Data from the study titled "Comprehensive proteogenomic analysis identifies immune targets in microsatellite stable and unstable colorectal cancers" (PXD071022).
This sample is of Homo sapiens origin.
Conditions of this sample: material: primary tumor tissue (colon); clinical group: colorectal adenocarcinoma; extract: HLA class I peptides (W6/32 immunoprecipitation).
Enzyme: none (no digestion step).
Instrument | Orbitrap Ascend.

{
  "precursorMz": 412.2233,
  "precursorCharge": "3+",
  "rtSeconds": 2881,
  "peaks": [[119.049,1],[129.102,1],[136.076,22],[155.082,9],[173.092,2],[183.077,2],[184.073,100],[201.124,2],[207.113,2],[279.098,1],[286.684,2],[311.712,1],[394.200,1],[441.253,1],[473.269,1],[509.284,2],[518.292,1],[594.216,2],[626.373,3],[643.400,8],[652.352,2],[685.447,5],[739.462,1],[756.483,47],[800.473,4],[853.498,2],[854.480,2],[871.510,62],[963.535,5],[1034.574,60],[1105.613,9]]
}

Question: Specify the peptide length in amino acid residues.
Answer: 11 residues.

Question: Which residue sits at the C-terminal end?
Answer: A, alanine.

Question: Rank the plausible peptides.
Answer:
#1 EAYDLGRRAIA: 99%

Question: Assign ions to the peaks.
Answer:
871.51: y8
1034.57: y9
756.48: y7
136.08: imm. Y
1105.61: y10
643.40: y6
626.37: y6-NH3
853.50: y8-H2O
183.08: b2-H2O
854.48: y8-NH3
173.09: a2
279.10: internal YD
739.46: y7-NH3